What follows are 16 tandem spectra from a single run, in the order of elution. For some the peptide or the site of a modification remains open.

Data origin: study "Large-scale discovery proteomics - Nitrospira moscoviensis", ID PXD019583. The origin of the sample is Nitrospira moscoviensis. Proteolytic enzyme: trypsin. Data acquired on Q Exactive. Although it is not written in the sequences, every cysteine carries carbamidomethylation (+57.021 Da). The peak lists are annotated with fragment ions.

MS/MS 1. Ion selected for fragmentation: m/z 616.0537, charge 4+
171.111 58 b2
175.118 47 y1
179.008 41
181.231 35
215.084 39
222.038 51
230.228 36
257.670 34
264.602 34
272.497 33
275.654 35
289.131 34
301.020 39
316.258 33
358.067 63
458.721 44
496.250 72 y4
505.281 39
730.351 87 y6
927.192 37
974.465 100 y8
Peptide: GLATIAHQNLTGHGDPFSFTYGR with an M+1 precursor
Probability correct: 0.55

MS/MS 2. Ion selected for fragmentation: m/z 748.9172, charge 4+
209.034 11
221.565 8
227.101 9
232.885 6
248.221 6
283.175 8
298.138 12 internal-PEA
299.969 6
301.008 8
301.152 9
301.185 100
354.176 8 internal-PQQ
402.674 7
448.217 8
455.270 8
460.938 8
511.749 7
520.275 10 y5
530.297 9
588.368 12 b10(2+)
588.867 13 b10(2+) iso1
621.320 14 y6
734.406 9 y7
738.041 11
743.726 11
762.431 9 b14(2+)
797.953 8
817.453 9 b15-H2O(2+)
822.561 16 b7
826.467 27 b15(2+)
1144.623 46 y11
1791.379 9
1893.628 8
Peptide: KTRPIILPQQFGGSQPVPEALLTGSQTK with an M+1 precursor
Probability correct: 0.90
Cleavages seen: 8 of 27

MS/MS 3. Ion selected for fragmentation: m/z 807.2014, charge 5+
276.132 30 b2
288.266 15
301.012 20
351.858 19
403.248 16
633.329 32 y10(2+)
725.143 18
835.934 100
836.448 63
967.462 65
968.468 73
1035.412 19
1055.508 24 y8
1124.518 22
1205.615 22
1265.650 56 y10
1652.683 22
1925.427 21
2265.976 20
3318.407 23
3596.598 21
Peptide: QFRGETGAQSSIVPCLDAGLGISHAPDPLTVYLQEM(ox)R with an M+2 precursor
Probability correct: 0.60

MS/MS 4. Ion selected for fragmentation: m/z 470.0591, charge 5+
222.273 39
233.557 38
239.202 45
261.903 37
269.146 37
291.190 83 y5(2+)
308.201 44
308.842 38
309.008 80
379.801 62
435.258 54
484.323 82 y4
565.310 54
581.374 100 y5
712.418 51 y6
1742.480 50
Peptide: GITNLHVPSDVIIDASMPPVIR with an M+2 precursor
Probability correct: 0.60

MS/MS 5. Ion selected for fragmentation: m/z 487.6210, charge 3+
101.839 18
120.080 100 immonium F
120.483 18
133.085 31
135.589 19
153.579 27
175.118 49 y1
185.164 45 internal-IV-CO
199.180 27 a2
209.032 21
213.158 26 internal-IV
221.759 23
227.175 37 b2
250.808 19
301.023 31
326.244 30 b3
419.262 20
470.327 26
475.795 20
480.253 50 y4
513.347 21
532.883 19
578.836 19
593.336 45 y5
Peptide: IIVLVDDVLFTGR with an M+1 precursor
Probability correct: 0.90
Cleavages seen: 5 of 12

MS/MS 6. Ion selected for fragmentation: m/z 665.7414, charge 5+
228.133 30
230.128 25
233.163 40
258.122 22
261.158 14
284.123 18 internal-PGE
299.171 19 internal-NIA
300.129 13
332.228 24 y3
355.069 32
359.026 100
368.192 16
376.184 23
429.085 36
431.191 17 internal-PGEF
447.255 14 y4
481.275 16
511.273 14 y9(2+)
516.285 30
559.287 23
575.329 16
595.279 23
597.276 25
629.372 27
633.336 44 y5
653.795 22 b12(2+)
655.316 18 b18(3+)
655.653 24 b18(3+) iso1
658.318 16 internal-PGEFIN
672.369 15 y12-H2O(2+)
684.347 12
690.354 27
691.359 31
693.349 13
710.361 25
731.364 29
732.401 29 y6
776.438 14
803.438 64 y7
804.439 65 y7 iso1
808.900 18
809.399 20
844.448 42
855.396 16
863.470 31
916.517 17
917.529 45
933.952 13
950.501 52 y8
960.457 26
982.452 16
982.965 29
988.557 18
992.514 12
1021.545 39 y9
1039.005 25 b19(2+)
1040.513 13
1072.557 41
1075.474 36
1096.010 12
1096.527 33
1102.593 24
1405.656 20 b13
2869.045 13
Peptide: PLTTDHPEADTQVKPGEFINIAFAVWDGKK
Probability correct: 0.90
Cleavages seen: 11 of 29

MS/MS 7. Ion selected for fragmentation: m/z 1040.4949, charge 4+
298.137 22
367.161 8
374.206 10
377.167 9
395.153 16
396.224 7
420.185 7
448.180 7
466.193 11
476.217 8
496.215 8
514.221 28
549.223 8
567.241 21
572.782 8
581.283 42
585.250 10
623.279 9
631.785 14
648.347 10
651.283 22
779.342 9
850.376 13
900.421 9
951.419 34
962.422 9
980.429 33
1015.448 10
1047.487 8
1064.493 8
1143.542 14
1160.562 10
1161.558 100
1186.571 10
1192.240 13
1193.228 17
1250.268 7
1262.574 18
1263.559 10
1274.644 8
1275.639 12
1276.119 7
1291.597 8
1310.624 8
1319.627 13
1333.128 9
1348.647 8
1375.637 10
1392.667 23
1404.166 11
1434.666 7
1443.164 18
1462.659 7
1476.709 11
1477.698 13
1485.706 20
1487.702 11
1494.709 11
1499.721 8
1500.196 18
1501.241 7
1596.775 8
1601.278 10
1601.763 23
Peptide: no reliable match

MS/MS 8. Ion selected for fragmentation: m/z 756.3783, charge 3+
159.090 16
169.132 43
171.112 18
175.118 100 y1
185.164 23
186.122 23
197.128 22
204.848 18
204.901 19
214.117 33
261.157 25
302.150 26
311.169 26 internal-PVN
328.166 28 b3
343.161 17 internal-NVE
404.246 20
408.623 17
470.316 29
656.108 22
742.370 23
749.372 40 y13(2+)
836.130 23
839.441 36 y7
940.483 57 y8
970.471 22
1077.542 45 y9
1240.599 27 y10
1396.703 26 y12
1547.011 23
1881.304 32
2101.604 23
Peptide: MPVNVEVTGVYHTAALFFDR with an M+1 precursor
Probability correct: 0.65
Not ruled out: MPVN(deam)VEVTGVYHTAALFFDR (confidence 0.25)
The 1 Da shift has two readings: isotope or deamidation.

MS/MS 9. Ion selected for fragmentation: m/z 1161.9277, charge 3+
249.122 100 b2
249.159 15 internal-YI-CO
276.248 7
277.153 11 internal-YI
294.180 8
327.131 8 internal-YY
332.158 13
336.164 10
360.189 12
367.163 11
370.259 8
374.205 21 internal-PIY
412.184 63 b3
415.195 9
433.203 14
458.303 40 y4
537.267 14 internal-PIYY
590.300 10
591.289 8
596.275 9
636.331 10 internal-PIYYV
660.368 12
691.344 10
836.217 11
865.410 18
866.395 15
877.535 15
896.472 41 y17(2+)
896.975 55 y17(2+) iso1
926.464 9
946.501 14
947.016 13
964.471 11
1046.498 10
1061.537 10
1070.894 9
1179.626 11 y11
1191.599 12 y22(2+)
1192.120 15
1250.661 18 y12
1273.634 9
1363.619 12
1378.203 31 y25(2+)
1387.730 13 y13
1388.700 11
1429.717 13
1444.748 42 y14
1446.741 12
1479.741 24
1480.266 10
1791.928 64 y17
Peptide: TFYITTPIYYVNDVPHIGHAYTTVAADVLAR with an M+2 precursor
Probability correct: 0.90
Cleavages seen: 10 of 30

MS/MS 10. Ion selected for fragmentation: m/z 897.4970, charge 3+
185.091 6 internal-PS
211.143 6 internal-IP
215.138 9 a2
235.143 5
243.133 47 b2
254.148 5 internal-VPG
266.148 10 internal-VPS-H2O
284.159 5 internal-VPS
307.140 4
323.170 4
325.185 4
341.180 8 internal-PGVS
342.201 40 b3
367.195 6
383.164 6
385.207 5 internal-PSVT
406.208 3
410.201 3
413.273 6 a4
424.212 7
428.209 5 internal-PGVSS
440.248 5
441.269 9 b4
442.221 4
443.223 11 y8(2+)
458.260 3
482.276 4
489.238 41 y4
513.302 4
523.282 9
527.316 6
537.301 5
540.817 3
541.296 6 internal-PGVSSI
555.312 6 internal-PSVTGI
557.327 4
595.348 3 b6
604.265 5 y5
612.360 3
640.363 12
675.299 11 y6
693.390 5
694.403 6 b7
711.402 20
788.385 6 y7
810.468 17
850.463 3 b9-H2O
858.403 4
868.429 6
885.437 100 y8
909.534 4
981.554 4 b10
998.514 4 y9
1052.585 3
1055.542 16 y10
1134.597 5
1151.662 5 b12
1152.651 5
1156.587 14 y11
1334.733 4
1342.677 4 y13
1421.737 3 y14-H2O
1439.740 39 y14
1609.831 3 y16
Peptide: IEVVPGVSSIVAVPSVTGIPLADGQER with an M+1 precursor
Probability correct: 0.99
Cleavages seen: 18 of 26

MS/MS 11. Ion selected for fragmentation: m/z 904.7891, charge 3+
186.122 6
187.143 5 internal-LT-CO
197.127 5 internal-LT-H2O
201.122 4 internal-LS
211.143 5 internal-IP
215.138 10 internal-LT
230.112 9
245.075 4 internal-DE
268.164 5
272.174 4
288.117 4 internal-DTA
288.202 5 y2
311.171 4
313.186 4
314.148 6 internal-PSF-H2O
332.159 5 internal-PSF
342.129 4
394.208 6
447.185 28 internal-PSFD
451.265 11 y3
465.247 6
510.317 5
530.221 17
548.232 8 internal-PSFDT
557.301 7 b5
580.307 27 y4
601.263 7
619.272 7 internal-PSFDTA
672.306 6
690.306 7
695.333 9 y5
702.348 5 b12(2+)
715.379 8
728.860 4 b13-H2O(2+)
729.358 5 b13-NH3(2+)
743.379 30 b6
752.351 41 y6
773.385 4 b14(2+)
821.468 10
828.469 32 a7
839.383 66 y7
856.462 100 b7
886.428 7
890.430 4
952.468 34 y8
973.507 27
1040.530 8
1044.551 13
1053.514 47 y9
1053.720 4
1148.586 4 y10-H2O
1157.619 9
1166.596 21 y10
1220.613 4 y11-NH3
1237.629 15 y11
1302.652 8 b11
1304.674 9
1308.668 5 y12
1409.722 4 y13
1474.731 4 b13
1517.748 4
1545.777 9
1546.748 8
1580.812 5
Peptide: TRGELWIPSFDTAALTLSGDEYLR with an M+1 precursor
Probability correct: 0.99
Cleavages seen: 15 of 23

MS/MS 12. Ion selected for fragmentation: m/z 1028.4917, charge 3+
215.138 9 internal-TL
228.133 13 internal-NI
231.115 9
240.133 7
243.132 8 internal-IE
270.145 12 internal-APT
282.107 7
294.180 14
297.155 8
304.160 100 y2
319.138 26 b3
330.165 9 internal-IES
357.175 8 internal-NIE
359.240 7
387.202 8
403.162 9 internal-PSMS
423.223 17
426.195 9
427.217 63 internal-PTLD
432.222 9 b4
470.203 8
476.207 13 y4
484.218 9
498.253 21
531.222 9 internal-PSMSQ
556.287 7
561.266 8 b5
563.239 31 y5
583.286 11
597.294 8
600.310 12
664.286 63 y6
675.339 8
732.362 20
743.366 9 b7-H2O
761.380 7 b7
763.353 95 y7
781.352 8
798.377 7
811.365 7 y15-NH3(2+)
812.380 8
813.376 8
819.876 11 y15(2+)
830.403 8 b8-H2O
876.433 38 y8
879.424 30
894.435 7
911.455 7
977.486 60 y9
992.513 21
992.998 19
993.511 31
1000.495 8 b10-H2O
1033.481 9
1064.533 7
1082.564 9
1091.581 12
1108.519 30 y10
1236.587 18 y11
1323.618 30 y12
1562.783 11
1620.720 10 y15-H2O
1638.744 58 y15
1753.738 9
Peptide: GFNIESLSVAPTLDPSMSQMTIVTSGDER with an M+1 precursor
Probability correct: 0.99
Cleavages seen: 15 of 28

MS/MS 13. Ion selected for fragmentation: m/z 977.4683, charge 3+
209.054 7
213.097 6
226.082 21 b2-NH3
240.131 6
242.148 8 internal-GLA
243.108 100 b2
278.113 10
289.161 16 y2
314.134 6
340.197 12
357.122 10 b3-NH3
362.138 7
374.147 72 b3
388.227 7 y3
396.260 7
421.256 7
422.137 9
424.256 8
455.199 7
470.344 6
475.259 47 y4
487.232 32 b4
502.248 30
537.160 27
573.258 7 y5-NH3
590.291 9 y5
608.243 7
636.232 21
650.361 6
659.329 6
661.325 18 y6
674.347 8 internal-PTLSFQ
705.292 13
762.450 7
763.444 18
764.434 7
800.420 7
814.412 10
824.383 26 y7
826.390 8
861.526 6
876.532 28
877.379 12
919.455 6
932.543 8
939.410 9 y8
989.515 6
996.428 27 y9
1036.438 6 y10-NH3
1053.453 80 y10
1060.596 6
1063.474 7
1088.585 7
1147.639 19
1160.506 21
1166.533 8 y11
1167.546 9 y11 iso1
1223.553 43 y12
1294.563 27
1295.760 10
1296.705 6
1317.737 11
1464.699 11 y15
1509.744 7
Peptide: NQMLPTLSFQGTM(ox)GLAGLGGDYADSVNR with an M+1 precursor
Probability correct: 0.85
Cleavages seen: 15 of 27

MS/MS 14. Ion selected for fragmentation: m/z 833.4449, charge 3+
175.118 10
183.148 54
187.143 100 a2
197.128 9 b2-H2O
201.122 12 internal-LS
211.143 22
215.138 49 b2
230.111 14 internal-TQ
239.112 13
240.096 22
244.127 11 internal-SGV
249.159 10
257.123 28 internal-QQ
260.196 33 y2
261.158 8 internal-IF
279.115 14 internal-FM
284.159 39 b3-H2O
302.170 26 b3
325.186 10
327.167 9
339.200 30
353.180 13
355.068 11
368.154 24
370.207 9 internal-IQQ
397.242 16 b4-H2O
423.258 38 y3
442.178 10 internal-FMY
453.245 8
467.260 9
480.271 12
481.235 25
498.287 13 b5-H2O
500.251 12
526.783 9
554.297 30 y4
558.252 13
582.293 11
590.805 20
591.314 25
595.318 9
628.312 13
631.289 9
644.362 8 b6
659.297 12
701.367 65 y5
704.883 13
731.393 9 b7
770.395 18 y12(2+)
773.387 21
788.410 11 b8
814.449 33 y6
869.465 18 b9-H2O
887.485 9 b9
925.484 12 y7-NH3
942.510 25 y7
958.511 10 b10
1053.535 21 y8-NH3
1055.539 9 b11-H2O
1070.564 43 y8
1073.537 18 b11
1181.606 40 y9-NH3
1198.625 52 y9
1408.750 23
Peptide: TLSLTQSGVADP(ox)IQQQIFMYLK with an M+1 precursor
Probability correct: 0.90
Cleavages seen: 16 of 21

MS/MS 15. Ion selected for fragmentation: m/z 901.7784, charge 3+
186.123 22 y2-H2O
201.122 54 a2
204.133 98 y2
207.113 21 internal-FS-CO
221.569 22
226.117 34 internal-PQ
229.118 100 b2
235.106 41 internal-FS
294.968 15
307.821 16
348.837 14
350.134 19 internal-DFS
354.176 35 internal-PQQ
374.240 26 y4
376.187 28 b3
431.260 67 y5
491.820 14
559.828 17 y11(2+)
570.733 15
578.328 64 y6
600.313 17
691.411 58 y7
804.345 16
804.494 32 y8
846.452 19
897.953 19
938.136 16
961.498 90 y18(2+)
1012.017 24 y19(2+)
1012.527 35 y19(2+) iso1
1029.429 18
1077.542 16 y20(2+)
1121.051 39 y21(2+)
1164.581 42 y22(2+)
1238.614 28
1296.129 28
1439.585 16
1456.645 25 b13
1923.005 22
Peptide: LDFSSMTPQQLADEGEKIIFGGIGK + a sodium ion in place of a proton (+21.982 Da) (site open)
Probability correct: 0.90

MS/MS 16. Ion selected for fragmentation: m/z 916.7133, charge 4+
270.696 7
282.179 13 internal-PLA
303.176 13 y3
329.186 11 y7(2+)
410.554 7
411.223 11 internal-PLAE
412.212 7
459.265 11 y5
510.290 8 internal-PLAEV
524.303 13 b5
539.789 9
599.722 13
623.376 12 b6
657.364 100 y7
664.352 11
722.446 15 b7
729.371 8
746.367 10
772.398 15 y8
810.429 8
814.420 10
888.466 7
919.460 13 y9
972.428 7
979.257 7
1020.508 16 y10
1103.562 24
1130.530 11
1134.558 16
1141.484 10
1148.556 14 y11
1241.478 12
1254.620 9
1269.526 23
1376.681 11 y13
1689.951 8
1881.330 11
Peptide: IPLAEVVSGTEFTEADAESVLKDIQTFDPTGVGAR with an M+1 precursor
Probability correct: 0.90
Cleavages seen: 11 of 34